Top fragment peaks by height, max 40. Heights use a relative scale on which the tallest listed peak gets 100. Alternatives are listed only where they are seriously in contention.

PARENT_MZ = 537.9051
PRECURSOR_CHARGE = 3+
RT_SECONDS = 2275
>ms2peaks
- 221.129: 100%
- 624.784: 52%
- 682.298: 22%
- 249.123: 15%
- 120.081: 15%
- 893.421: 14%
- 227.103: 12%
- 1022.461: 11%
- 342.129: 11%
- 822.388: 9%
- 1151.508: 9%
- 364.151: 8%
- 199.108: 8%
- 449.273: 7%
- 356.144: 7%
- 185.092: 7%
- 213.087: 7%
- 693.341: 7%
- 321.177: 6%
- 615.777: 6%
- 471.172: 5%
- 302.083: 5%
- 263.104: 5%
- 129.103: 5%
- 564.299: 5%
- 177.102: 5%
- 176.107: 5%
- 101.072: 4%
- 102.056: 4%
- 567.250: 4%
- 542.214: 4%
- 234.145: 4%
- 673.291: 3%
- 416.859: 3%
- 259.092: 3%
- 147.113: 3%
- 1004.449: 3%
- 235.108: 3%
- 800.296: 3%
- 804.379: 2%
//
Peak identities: 147.113 -> y1, 234.145 -> y2, 321.177 -> y3, 449.273 -> y4, 564.299 -> y5, 693.341 -> y6, 822.388 -> y7, 893.421 -> y8, 1022.461 -> y9, 1151.508 -> y10, 624.784 -> y11++, 416.859 -> y11+++, 682.298 -> y12++, 249.123 -> b2, 364.151 -> b3, 129.103 -> y1-H2O, 804.379 -> y7-H2O, 1004.449 -> y9-H2O, 567.250 -> y10-H2O++, 615.777 -> y11-H2O++, 673.291 -> y12-H2O++, 221.129 -> a2, 185.092 -> internal-DP-CO, 199.108 -> internal-PE-CO, 213.087 -> internal-DP, 227.103 -> internal-PE, 235.108 -> internal-FD-CO, 259.092 -> internal-EE, 263.104 -> internal-FD, 342.129 -> internal-DPE, 356.144 -> internal-PEE, 471.172 -> internal-DPEE, 102.056 -> Imm-E, 120.081 -> Imm-F
Best hit: TFDPEEAEEDKSSK 99%
Modifications: none; Theoretical neutral mass: 1610.6948 Da; Precursor mass error: -0.8 ppm; Explained intensity: 94%; Bond coverage: 12 of 13; Order not fixed by the main ion series: T1-F2

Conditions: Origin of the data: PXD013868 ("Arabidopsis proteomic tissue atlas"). Sample species: Arabidopsis thaliana. The sample: strain: Columbia-0; genotype: wild type. The digesting enzyme was trypsin. Mass spectrometer Q Exactive HF, fragmentation HCD.